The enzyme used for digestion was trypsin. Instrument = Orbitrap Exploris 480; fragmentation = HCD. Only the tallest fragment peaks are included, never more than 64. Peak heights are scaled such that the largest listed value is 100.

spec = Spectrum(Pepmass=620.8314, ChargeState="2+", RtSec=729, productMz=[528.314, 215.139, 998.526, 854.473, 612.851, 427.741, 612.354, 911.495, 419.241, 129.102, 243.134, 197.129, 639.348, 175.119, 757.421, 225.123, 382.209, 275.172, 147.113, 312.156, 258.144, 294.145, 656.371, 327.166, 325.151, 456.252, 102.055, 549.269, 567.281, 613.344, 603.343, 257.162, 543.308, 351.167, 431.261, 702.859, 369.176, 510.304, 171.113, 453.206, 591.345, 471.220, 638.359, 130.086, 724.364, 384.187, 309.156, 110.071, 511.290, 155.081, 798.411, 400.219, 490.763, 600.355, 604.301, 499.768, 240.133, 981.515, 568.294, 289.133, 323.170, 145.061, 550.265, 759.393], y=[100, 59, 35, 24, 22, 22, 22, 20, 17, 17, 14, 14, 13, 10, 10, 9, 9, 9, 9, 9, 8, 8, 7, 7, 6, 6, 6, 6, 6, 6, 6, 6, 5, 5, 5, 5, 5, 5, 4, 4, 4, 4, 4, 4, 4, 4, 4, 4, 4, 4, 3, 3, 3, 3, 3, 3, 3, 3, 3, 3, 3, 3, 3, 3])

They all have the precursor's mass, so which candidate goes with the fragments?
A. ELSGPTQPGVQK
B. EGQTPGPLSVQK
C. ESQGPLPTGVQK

ELSGPTQPGVQK, labeled A. Matching b and y ions: 13 for A, 2 for B and 3 for C.

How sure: 99%
Labelled peaks: 147.11 -> y1, 275.17 -> y2, 431.26 -> y4, 528.31 -> y5, 656.37 -> y6, 757.42 -> y7, 854.47 -> y8, 427.74 -> y8++, 911.50 -> y9, 456.25 -> y9++, 998.53 -> y10, 499.77 -> y10++, 243.13 -> b2, 129.10 -> y1-H2O, 130.09 -> y1-NH3, 257.16 -> y2-H2O, 258.14 -> y2-NH3, 511.29 -> y5-NH3, 639.35 -> y6-NH3, 490.76 -> y10-H2O++, 225.12 -> b2-H2O, 312.16 -> b3-H2O, 369.18 -> b4-H2O, 567.28 -> b6-H2O, 102.06 -> a1, 215.14 -> a2, 145.06 -> int(SG), 155.08 -> int(GP), 309.16 -> int(PTQ-H2O), 327.17 -> int(PTQ), 382.21 -> int(QPGV), 384.19 -> int(GPTQ)